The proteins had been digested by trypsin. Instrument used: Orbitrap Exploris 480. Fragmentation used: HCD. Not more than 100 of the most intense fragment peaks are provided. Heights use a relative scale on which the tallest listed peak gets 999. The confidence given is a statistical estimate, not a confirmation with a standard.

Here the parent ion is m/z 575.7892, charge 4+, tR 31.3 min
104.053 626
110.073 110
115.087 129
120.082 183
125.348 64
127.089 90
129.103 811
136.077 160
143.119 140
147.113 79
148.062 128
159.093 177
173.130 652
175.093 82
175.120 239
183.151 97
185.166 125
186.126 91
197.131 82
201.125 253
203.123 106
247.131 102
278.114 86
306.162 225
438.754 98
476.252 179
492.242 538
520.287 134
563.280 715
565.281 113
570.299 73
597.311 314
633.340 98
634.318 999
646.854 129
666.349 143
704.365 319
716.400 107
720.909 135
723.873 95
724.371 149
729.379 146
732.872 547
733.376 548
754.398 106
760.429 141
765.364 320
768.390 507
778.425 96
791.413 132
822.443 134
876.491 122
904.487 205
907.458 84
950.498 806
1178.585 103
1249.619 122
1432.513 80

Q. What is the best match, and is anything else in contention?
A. TGKPITTHDLEVDGAMAAWMR [99%]

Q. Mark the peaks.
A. 104.05 -> imm(M), 110.07 -> imm(H), 159.09 -> imm(W), 175.12 -> y1+, 186.13 -> int. GK, 306.16 -> y2+, 476.25 -> b9++, 492.24 -> y3+, 563.28 -> y4+, 597.31 -> b11++, 634.32 -> y5+, 646.85 -> b12++, 704.37 -> b13++, 723.87 -> b14-H2O++, 724.37 -> b14-H2O++ iso1, 732.87 -> b14++, 733.38 -> b14++ iso1, 765.36 -> y6+, 768.39 -> b15++

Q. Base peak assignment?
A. Ion y5+ is the peak at m/z 634.318: the last 5 residues (AAWMR), charge 1+.

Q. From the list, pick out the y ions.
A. y1, y2, y3, y4, y5 and y6.

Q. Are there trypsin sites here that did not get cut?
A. No.